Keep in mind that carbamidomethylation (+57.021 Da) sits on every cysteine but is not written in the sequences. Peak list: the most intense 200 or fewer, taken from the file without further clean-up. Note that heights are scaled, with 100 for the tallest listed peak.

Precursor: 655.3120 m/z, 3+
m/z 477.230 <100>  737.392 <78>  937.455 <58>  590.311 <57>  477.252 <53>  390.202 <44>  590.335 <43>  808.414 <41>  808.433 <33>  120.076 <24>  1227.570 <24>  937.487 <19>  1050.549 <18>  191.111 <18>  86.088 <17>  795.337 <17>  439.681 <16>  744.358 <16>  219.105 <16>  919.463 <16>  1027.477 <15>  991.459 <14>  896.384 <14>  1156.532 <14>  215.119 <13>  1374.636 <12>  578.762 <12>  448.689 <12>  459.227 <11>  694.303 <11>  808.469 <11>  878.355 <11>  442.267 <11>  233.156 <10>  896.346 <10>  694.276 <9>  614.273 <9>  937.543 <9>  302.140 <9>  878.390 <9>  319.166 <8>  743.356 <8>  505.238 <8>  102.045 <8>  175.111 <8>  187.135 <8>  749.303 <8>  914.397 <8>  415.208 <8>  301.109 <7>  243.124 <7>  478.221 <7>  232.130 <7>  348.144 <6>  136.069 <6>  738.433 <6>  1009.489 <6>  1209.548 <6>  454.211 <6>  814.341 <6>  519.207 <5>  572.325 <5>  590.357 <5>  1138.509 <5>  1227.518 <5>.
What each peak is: y(3) +SGR 319.166, y(4) +A 390.202, y(5) +S 477.252, y(6) +I 590.335, y(7) +F 737.392, y(8) +A 808.433, y(9) +E 937.487, y(10) +I 1050.549, b(9) 914.397, b(10) +I 1027.477, b(11) +E 1156.532, b(12) +A 1227.570, b(13) +F 1374.636, y(2)-NH3 215.119, y(5)-H2O 459.227, y(6)-H2O 572.325, y(9)-H2O 919.463, b(7)-H2O 694.276, b(8)-H2O 795.337, b(9)-H2O 896.384, b(10)-H2O 1009.489, b(11)-H2O 1138.509, b(12)-H2O 1209.548
ID: FAGGDYTTTIEAFISASGR (90%)
Modifications: none
Elemental formula: C87H130N22O30
Monoisotopic mass: 1962.9323 Da
Error: -9.2 ppm
Intensity explained: 43%
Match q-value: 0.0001
Source protein: Bifunctional glutamate/proline--tRNA ligase (EPRS1, P07814)
Residues: 1216-1234
Precursor neutral mass: 1962.914 Da
Stretches of unproven order: F1-T9, S17-R19

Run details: Sample origin: Homo sapiens. Sample details: strain: induced pluripotent stem cell line 606A1, passage 46; material: cell lysate. For digestion, trypsin was used. Instrument used: TripleTOF 5600.